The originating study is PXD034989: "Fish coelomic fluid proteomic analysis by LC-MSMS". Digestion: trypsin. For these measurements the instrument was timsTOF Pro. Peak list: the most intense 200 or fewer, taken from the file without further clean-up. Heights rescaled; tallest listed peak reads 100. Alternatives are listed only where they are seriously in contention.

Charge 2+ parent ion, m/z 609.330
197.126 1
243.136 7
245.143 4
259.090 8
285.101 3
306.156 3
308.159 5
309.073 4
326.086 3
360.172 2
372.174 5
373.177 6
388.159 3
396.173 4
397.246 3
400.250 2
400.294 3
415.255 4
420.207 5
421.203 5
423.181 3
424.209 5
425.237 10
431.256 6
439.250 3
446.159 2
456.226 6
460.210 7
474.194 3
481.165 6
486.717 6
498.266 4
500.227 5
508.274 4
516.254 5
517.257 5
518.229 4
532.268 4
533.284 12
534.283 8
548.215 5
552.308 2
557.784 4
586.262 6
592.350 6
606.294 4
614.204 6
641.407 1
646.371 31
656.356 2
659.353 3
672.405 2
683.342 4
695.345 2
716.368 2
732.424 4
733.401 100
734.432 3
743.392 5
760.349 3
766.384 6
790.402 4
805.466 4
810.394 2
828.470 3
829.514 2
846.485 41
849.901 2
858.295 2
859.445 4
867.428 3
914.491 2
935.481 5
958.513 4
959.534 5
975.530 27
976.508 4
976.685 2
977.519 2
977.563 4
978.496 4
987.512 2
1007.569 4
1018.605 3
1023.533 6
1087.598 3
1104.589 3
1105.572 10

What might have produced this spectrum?
LEELSLINMR
How sure: 0.99
Close rivals: -

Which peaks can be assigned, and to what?
| m/z | ion |
|---|---|
| 243.14 | b2 |
| 259.09 | int. EE |
| 306.16 | y2 |
| 372.17 | b3 |
| 420.21 | y3 |
| 516.25 | y4-NH3 |
| 533.28 | y4 |
| 534.28 | y4 13C |
| 646.37 | y5 |
| 716.37 | y6-NH3 |
| 733.40 | y6 |
| 828.47 | y7-H2O |
| 846.49 | y7 |
| 958.51 | y8-NH3 |
| 975.53 | y8 |
| 1104.59 | y9 |

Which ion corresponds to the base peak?
m/z 733.401 represents y6, namely the last 6 residues (SLINMR), charge 1+.

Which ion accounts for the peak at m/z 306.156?
Ion: y2. m/z: 306.156. Corresponds to the last 2 residues (MR), charge 1+.